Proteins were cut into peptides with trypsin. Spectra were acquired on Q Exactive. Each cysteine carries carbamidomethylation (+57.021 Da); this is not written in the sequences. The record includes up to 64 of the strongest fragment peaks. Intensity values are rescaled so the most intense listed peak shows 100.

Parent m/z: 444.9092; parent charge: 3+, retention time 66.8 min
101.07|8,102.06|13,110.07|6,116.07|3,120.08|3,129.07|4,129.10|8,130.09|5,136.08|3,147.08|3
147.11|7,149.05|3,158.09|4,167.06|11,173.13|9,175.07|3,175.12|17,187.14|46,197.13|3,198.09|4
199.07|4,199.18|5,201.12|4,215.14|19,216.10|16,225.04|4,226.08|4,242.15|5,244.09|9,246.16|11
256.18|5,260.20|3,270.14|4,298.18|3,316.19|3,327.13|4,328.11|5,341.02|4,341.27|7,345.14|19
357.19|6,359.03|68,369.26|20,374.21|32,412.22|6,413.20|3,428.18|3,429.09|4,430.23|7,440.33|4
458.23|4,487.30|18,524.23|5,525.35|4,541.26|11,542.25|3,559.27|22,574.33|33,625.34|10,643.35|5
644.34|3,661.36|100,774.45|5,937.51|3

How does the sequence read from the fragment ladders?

The precursor ion (m/z 444.9092, charge 3+) has a neutral mass of 1331.706 Da.

Take water plus a proton (19.018) as the start and read the y series from the C-terminus:
y1 175.12: +156.10 = R
y2 246.16: +71.04 = A
y3 374.21: +128.05 = Q
y4 487.30: +113.09 = L/I
y5 574.33: +87.03 = S
y6 661.36: +87.03 = S
y7 774.45: +113.09 = L/I
Last y -> MH+ (whole peptide): 558.26 = an open gap

The b ladder begins at 1.007 (a proton) and is read from the N-terminus:
b2 215.14: +214.13 = perhaps L/I + T (order unknown)
b3 316.19: +101.05 = T
b4 430.23: +114.04 = N
b5 559.27: +129.04 = E

Reading, N- to C-terminus: [gap 214.13]TNELSSLQAR (unresolved stretches are given as masses). I and L are not distinguished.

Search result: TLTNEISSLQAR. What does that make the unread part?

214.13: TL, 214.132 by calculation
Whole peptide: calculated 1331.704 Da, measured 1331.706.

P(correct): 0.99
Marked peaks: 101.07 = imm Q | 102.06 = imm E | 147.08 = internal SS-CO | 158.09 = y(1)-NH3 | 173.13 = internal IS-CO | 175.07 = internal SS | 175.12 = y(1) | 187.14 = a(2) | 197.13 = b(2)-H2O | 198.09 = internal TN-H2O | 201.12 = internal IS | 215.14 = b(2) | 216.10 = internal TN | 226.08 = internal NE-H2O | 242.15 = internal LQ | 244.09 = internal NE | 246.16 = y(2) | 298.18 = b(3)-H2O | 316.19 = b(3) | 327.13 = internal TNE-H2O | 345.14 = internal TNE | 357.19 = y(3)-NH3 | 374.21 = y(3) | 412.22 = b(4)-H2O | 413.20 = b(4)-NH3 | 430.23 = b(4) | 458.23 = internal LTNE | 487.30 = y(4) | 541.26 = b(5)-H2O | 542.25 = b(5)-NH3 | 559.27 = b(5) | 574.33 = y(5) | 643.35 = y(6)-H2O | 644.34 = y(6)-NH3 | 661.36 = y(6) | 774.45 = y(7)